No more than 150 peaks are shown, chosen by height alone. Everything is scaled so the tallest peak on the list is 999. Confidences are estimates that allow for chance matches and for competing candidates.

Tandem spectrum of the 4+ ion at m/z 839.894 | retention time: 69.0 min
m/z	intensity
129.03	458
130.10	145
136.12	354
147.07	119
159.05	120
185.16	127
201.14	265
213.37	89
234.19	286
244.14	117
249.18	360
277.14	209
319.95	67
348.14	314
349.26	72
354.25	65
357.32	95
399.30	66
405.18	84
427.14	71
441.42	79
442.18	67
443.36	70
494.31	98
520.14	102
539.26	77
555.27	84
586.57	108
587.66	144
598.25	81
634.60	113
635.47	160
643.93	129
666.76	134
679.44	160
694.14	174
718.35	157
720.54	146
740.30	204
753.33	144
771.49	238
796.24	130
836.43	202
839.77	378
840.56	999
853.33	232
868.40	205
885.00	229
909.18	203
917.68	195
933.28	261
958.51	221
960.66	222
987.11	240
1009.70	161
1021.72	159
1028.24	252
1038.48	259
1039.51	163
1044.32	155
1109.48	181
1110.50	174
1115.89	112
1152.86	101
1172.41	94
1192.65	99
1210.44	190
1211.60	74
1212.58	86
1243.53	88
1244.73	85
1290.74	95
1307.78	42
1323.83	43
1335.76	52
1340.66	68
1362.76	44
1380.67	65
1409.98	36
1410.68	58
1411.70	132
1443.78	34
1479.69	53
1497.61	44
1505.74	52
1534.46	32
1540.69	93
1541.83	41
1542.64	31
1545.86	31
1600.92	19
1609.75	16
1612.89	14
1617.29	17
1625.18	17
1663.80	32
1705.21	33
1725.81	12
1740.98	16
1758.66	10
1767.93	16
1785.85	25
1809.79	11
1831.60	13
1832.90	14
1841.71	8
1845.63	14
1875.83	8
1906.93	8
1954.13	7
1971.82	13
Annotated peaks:
147.07 y1
234.19 y2
494.31 y4
740.30 y6
868.40 y7
1038.48 y9
1109.48 y10
555.27 y10++
1210.44 y11
1410.68 y13
1767.93 y16
1971.82 y18
1540.69 y28++
277.14 b2
348.14 b3
1044.32 b9
1172.41 b10
643.93 b11++
853.33 b15++
909.18 b16++
1009.70 b18++
1497.61 b27++
129.03 y1-H2O
1192.65 y11-H2O
598.25 b5-H2O
249.18 a2
136.12 immonium Y
1039.51 y9 13C
1211.60 y11 13C
Best hit: LYAMHQEGNKNVGFDIEAETAAVKDMMESK
Probability: 99%
Mods: none; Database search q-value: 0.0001; Measured neutral mass: 3355.547 Da

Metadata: Organism(s): Xenopus laevis. The sample: material: egg extract; extract: biotinylated H3.3 N-terminal tail peptide pull-down, streptavidin beads. Digestion protease: trypsin. Instrument: Orbitrap Fusion, HCD. Fragments were measured at unit resolution, so match them within 0.5 m/z.